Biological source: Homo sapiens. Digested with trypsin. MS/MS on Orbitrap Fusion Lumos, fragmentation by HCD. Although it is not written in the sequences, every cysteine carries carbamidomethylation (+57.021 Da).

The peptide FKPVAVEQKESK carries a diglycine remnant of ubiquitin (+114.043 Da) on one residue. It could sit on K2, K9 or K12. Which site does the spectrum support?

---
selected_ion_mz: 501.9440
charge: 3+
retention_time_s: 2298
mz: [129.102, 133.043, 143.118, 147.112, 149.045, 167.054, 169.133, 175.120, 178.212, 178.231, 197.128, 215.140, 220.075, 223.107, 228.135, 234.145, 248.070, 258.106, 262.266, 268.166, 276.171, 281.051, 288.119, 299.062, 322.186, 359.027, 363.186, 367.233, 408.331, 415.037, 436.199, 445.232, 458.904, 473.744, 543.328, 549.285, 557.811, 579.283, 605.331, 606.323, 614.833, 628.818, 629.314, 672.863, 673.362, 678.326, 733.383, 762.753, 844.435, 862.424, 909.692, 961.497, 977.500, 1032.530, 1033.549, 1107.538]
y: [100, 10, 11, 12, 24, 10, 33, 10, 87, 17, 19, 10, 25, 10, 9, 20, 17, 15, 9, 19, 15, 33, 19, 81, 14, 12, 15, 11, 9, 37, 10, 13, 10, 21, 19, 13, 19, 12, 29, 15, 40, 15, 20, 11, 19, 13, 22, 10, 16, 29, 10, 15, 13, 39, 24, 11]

The answer is K9, corresponding to FKPVAVEQK[GG]ESK. Compatible with y1 at 147.112, y2 at 234.145 and y3 at 363.186: K9. Not compatible: K12. The modification must be on K9, not on K2, to fit y10++ at 614.833, y6 at 862.424 and y8 at 1032.530.

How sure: confident, 99%
Fragment assignments:
129.102 → y1-H2O
614.833 → y10++
1032.530 → y8
862.424 → y6
605.331 → y4
733.383 → y5
234.145 → y2
268.166 → internal PVA
543.328 → b5
961.497 → y7
606.323 → y10-NH3++
276.171 → b2
363.186 → y3
147.112 → y1
367.233 → internal PVAV
228.135 → b4-NH3++